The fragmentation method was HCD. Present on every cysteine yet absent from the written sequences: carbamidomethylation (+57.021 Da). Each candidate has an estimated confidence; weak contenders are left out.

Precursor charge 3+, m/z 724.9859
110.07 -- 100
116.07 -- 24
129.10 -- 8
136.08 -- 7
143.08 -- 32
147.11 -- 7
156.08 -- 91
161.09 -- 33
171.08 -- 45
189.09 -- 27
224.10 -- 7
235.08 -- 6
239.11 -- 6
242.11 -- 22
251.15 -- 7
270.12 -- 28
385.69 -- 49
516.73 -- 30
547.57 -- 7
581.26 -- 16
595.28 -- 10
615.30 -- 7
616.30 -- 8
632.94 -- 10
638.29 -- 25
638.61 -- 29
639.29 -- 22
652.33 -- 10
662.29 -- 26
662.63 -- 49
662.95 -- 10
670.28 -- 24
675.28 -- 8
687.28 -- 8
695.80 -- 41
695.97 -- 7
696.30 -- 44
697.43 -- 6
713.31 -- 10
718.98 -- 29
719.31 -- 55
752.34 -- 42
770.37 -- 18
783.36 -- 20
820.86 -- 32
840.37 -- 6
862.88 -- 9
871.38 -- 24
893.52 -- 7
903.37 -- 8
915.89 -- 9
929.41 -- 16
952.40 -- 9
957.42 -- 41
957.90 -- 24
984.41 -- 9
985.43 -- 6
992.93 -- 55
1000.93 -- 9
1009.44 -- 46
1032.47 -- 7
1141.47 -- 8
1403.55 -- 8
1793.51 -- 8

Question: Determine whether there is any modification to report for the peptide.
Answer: No modifications to list.

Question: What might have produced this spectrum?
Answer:
- STAGDTHLGGEDFDNRMVNH [secure, 99%]

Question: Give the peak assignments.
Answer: 110.07 -> immonium H, 156.08 -> y1, 992.93 -> y18^2, 719.31 -> p-17^3, 662.63 -> y18^3+i, 385.69 -> y6^2, 1009.44 -> b19^2, 171.08 -> b2-18, 696.30 -> y12^2+i, 752.34 -> y13^2, 957.42 -> y17^2, 695.80 -> y12^2, 161.09 -> a2, 820.86 -> y14^2, 516.73 -> y8^2, 718.98 -> p-18^3, 638.61 -> y17^3, 270.12 -> y2, 189.09 -> b2, 662.29 -> y18^3, 871.38 -> y15^2, 670.28 -> b7, 242.11 -> b3-18, 783.36 -> b8, 770.37 -> y6, 984.41 -> y18-17^2, 862.88 -> y15-17^2, 1000.93 -> b19-17^2, 952.40 -> b18^2, 1403.55 -> b14, 687.28 -> y12-17^2, 1141.47 -> b12, 251.15 -> internal-HL, 1032.47 -> y8, 695.97 -> y19^3, 239.11 -> internal-TH, 840.37 -> b9